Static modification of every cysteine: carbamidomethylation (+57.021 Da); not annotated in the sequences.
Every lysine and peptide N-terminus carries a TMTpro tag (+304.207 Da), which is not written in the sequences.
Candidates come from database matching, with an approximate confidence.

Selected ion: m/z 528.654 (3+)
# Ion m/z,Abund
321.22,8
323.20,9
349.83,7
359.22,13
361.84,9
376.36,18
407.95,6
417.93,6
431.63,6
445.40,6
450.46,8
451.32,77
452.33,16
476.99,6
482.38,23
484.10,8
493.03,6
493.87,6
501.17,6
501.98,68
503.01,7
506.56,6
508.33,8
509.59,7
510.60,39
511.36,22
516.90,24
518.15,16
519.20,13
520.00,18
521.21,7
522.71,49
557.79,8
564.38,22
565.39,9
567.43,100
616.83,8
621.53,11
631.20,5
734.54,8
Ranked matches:
- IESVETGLK (highly likely, 95%)
Chemical formula: C58[13C]14H124N12[15N]4O22; Explained intensity: 60%; Protein match: Mitochondrial ribosome-associated GTPase 1 (MTG1, Q9BT17); Residues: 211-219; Organism: Homo sapiens; Residues the ladder does not order: I1-E5
Explained peaks: y1+ = 451.32; y2+ = 564.38; y3+ = 621.53; y4++ = 361.84; b6++ = 482.38; b8++ = 567.43; b7-H2O++ = 501.98; b7++ or y7-H2O++ = 510.60; precursor-H2O+++ = 522.71; y1+ 13C = 452.33; y2+ 13C = 565.39

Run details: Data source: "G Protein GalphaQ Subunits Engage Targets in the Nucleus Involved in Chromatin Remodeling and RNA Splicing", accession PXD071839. Species of origin: Homo sapiens. The sample: strain: HEK293A; material: cells; extract: streptavidin pulldown of biotinylated proteins; multiplexed conditions: Galphaq(Q209L)-TurboID, Galphaq(wild type)-TurboID, TurboID-CaaX control. The protease here was trypsin. Acquired on Orbitrap Fusion with CID. Fragment tolerance: 0.5 m/z.